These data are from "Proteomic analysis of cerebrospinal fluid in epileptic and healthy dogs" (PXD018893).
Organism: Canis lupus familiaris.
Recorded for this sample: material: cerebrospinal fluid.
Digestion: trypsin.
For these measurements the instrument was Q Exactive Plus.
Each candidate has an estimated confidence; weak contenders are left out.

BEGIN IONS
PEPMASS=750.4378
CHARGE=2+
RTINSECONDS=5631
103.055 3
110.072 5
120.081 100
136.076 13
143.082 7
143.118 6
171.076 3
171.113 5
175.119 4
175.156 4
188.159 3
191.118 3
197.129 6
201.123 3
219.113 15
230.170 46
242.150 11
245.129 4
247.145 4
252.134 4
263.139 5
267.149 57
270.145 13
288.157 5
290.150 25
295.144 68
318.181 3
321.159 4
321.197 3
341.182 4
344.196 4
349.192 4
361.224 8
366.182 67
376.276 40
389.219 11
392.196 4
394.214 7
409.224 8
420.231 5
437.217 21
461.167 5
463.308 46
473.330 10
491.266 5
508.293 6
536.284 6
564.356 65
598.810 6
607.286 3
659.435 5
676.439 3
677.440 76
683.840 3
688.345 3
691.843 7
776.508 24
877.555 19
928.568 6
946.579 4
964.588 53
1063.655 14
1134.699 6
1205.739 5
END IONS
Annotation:
mz,ion
376.28,y1 +K(tmt)
463.31,y2 +S
564.36,y3 +T
677.44,y4 +L
776.51,y5 +V
877.56,y6 +T
964.59,y7 +S
1063.66,y8 +V
1134.70,y9 +A
1205.74,y10 +A
295.14,b2 +FF
366.18,b3 +A
437.22,b4 +A
536.28,b5 +V
659.44,y4-H2O
946.58,y7-H2O
267.15,a2
409.22,a4
508.29,a5
143.08,internal AA
143.12,internal AV-CO
171.11,internal AV
191.12,internal FA-CO
201.12,internal TV
219.11,internal FA
242.15,internal AAV
270.15,internal VST-H2O
288.16,internal VST
290.15,internal FAA
389.22,internal FAAV
120.08,F immonium
230.17,whole tag
Assignment: FFAAVSTVLTSK(tmt)
Probability correct: 0.99
Alternative assignments: none
Molecular formula: C68[13C]4H115N14[15N]O19
Mass error: +0.8 ppm
Matched intensity: 84%
Backbone bonds with an ion: 10 of 11
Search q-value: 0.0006